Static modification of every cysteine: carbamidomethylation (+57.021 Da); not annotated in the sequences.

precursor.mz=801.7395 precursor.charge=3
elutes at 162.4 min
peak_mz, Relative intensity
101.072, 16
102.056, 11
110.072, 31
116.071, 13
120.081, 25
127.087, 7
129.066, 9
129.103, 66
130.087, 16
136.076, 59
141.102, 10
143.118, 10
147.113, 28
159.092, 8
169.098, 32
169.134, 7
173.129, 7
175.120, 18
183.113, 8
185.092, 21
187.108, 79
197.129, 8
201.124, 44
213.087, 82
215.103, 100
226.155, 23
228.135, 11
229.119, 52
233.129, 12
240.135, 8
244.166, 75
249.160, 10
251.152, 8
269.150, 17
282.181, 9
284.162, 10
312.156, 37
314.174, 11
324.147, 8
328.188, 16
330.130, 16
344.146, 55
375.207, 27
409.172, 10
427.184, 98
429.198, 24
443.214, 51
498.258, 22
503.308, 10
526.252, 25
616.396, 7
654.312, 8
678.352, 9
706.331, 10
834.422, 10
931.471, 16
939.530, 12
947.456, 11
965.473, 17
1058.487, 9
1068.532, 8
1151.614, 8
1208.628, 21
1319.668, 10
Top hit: VDIDVPDVDVQGPDWHLKMPK 0.60; alternatively VDIDVPDVN[Deamidated]VQGPDWHLKMPK 0.20; alternatively VDIDVPDVNVQ[Deamidated]GPDWHLKMPK 0.10
Precursor neutral mass: 2402.197 Da
Fragment annotation, assuming the first: y1 at 147.113, y2 at 244.166, y3 at 375.207, y4 at 503.308, y7 at 939.530, y9 at 1151.614, y10 at 1208.628, y16 2+ at 931.471, b2 at 215.103, b3 at 328.188, b4 at 443.214, y1-H2O at 129.103, y1-NH3 at 130.087, y2-H2O at 226.155, y11-NH3 at 1319.668, a2 at 187.108, int. DVP at 312.156, int. VDV at 314.174, int. DVD at 330.130, int. DID at 344.146, int. DVPD at 427.184, int. DVDV at 429.198, int. PDVDV at 526.252, int. PDVDVQ at 654.312, immonium Q at 101.072, immonium H at 110.072, immonium W at 159.092

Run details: Source organism: Homo sapiens. Experimental condition: material: peripheral blood mononuclear cells; treatment: inflammatory stimulation plus dexamethasone; extract: nuclear proteins; method: Q Exactive LC-MS/MS. The sample was digested using trypsin. The peptide ions were fragmented by HCD.